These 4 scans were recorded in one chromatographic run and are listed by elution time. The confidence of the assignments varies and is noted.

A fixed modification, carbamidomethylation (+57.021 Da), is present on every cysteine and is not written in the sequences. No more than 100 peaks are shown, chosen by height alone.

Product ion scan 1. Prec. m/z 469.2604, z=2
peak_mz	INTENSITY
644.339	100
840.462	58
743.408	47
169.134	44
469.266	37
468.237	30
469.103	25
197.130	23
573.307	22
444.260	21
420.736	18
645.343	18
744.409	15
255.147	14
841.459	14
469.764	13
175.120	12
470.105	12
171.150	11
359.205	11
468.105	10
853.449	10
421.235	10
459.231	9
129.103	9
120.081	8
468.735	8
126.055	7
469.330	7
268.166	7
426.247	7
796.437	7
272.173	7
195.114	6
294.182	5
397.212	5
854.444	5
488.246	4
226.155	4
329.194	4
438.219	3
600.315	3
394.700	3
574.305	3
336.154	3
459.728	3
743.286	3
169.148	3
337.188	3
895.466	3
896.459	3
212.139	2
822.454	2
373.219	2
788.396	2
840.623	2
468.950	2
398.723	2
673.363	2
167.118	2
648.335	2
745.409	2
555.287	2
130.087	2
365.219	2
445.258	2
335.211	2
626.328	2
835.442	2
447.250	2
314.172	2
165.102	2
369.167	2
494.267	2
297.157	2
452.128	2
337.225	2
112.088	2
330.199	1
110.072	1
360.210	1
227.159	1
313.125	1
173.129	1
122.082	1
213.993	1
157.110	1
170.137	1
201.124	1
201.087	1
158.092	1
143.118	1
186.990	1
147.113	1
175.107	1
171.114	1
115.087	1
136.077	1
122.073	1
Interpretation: PPVAEATPR
Estimated confidence: 99%
Theoretical neutral mass: 936.5029 Da | Precursor mass error: +3.6 ppm
Annotated peaks: 112.088 [R-NH3 immonium] | 143.118 [internal VA-CO] | 157.110 [y1-H2O] | 158.092 [y1-NH3] | 167.118 [a2] | 169.134 [internal PV-CO] | 170.137 [internal PV-CO+i] | 171.114 [internal VA] | 175.120 [y1] | 195.114 [b2] | 197.130 [internal PV] | 201.087 [internal AE] | 255.147 [y2-NH3] | 268.166 [internal PVA] | 272.173 [y2] | 294.182 [b3] | 337.225 [a4] | 365.219 [b4] | 373.219 [y3] | 397.212 [internal PVAE] | 420.736 [y8²⁺] | 421.235 [y8²⁺+i] | 426.247 [y4-H2O] | 444.260 [y4] | 494.267 [b5] | 555.287 [y5-H2O] | 573.307 [y5] | 574.305 [y5+i] | 626.328 [y6-H2O] | 644.339 [y6] | 645.343 [y6+i] | 648.335 [b7-H2O] | 743.408 [y7] | 744.409 [y7+i] | 745.409 [y7+2i] | 822.454 [y8-H2O] | 840.462 [y8] | 841.459 [y8+i]

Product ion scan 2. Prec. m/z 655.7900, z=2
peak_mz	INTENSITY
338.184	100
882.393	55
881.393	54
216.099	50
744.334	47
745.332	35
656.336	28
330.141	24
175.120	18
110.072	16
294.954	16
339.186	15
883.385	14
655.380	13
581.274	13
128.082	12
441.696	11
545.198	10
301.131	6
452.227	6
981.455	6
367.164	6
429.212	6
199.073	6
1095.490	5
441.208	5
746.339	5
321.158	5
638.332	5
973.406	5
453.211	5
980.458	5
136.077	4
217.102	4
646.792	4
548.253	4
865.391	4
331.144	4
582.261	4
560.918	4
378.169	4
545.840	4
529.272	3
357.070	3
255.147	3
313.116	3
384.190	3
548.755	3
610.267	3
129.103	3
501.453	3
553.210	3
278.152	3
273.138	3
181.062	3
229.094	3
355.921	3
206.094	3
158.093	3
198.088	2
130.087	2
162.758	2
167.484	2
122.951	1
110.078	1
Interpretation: TNNVHYEN(deam)YR
Estimated confidence: 75%
Also possible: TNN(deam)VHYENYR - 15%
Annotated peaks, taking the likeliest candidate: 110.072 [H immonium] | 136.077 [Y immonium] | 158.093 [y1-NH3] | 175.120 [y1] | 198.088 [b2-H2O] | 199.073 [b2-NH3] | 216.099 [b2] | 217.102 [b2+i] | 229.094 [internal NN] | 273.138 [internal HY-CO] | 301.131 [internal HY] | 313.116 [b3-NH3] | 321.158 [y2-NH3] | 330.141 [b3] | 331.144 [b3+i] | 338.184 [y2] | 339.186 [y2+i] | 429.212 [b4] | 441.696 [y6²⁺] | 453.211 [y3] | 545.198 [internal HYEN(deam)] | 548.253 [y8²⁺] | 548.755 [y8²⁺+i] | 582.261 [y4] | 646.792 [precursor-H2O²⁺] | 973.406 [b8] | 981.455 [y7] | 1095.490 [y8]

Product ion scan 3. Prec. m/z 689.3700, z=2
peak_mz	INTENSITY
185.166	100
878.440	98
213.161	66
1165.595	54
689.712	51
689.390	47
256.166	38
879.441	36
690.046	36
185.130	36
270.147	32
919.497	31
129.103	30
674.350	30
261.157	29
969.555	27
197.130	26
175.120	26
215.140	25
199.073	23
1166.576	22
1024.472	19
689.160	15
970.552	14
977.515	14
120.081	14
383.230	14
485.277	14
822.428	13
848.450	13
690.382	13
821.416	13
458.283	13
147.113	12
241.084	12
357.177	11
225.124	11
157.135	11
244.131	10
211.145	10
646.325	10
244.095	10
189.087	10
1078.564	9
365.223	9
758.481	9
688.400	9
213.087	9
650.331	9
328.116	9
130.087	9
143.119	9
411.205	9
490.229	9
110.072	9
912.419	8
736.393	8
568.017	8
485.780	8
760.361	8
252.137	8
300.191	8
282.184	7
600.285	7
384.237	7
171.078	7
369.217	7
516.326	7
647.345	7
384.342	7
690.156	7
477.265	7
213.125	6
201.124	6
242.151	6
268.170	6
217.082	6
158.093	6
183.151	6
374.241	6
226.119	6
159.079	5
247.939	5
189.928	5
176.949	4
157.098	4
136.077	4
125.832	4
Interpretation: IVSTVGFGDQINK
Estimated confidence: 90%
Theoretical neutral mass: 1376.7300 Da | Precursor mass error: -3.3 ppm
Annotated peaks: 120.081 [F immonium] | 129.103 [y1-H2O] | 130.087 [y1-NH3] | 147.113 [y1] | 157.098 [internal VG] | 171.078 [internal ST-H2O] | 185.166 [a2] | 189.087 [internal ST] | 201.124 [internal TV] | 213.161 [b2] | 242.151 [internal QI] | 244.095 [internal DQ] | 244.131 [y2-NH3] | 261.157 [y2] | 282.184 [b3-H2O] | 300.191 [b3] | 357.177 [internal DQI] | 374.241 [y3] | 383.230 [b4-H2O] | 411.205 [y7²⁺] | 485.277 [y4-NH3] | 674.350 [y6] | 821.416 [y7] | 878.440 [y8] | 879.441 [y8+i] | 977.515 [y9] | 1078.564 [y10] | 1165.595 [y11]

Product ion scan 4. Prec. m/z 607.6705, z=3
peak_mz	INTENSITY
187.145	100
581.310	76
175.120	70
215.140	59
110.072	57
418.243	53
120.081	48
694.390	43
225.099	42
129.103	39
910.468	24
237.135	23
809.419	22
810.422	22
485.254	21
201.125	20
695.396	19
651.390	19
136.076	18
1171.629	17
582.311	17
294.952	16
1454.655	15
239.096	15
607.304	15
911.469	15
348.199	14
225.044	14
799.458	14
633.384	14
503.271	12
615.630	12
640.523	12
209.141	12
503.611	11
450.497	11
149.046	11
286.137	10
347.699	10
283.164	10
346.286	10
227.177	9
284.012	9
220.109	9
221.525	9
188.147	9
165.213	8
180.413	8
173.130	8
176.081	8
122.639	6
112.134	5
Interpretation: TLVHSLFLTDLYKDR
Estimated confidence: 99%
Theoretical neutral mass: 1819.9832 Da | Precursor mass error: +3.5 ppm
Annotated peaks: 110.072 [H immonium] | 120.081 [F immonium] | 136.076 [Y immonium] | 173.130 [internal SL-CO] | 175.120 [y1] | 187.145 [a2] | 188.147 [a2+i] | 201.125 [internal SL] | 209.141 [internal VH-CO] | 215.140 [b2] | 225.099 [internal HS] | 237.135 [internal VH] | 347.699 [y5²⁺] | 418.243 [y3] | 485.254 [internal HSLF] | 503.271 [y8-H2O²⁺] | 581.310 [y4] | 582.311 [y4+i] | 651.390 [b6] | 694.390 [y5] | 695.396 [y5+i] | 809.419 [y6] | 810.422 [y6+i] | 910.468 [y7] | 911.469 [y7+i]

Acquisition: organism=Homo sapiens. The technique used to fragment the peptides was HCD.